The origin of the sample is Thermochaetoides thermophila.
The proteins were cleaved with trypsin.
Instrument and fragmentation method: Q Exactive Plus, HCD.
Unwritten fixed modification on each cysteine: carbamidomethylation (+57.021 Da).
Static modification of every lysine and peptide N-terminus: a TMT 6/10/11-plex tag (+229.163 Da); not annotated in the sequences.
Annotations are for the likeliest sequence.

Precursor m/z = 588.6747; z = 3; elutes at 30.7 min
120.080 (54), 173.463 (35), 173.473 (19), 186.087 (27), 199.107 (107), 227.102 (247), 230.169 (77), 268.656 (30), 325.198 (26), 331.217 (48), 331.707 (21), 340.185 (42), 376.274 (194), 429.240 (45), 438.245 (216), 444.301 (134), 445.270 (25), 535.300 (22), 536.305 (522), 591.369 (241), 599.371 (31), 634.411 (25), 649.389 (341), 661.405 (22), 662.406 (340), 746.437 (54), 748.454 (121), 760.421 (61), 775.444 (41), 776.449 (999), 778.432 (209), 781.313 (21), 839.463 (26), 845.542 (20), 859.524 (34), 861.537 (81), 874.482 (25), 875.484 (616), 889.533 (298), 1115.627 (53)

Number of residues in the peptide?
Peptide length = 11 residues.

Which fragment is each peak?
y1 +K (376.274); y2 +C (536.305); y2++ (268.656); y3 +I (649.389); y3++ (325.198); y4 +E (778.432); y5 +P (875.484); y5++ (438.245); b1 +T (331.217); b2 +I (444.301); b3 +F (591.369); b4 +A (662.406); b5 +N (776.449); b6 +L (889.533); b8 +PE (1115.627); y4-H2O (760.421); y5-H2O++ (429.240); a4 (634.411); a5 (748.454); a6 (861.537); int AN (186.087); int PE-CO (199.107); int PE (227.102); int LPE (340.185); immonium F (120.080); tag ion (230.169)

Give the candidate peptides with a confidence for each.
TIFANLPEICK (secure)

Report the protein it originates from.
Initiation factor 2 beta-like protein (CTHT_0051270, G0SDC3, Chaetomium thermophilum), residues 229 to 239.

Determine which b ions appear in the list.
b1, b2, b3, b4, b5, b6 and b8.

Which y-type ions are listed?
y1, y2, y3, y4 and y5.

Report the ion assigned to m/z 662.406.
The ion at m/z 662.406 is b4, corresponding to the first 4 residues (TIFA), charge 1+.